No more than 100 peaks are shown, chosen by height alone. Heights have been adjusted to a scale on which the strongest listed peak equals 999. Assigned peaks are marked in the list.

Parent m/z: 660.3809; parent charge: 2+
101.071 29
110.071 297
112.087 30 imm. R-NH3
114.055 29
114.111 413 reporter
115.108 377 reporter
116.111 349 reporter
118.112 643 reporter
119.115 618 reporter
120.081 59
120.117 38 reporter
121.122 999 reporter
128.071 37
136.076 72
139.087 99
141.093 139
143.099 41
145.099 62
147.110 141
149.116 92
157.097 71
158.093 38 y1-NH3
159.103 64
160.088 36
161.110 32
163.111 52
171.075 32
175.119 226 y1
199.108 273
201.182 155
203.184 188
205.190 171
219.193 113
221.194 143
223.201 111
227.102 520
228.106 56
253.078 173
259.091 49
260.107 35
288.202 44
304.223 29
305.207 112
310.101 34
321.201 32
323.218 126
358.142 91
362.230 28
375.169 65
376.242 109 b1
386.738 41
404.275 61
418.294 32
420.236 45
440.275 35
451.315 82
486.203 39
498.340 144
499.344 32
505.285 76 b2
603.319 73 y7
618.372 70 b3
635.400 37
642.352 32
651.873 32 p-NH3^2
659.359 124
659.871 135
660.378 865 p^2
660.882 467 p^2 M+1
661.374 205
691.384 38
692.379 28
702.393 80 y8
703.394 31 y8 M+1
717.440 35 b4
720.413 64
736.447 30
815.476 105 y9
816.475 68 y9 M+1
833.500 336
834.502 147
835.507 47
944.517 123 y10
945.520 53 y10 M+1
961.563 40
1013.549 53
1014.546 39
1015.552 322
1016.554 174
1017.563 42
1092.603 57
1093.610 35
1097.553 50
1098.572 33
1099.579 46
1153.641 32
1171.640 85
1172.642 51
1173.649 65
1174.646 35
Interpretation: (itraq8)-AELVGTAAGAR
ID confidence: 65%

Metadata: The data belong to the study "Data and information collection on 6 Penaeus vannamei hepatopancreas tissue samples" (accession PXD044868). Organism(s): Penaeus vannamei. Sample details: material: hepatopancreas; treatment: white spot syndrome virus infection; time: 12 h post infection. Digestion was done with trypsin. Recorded on Q Exactive HF.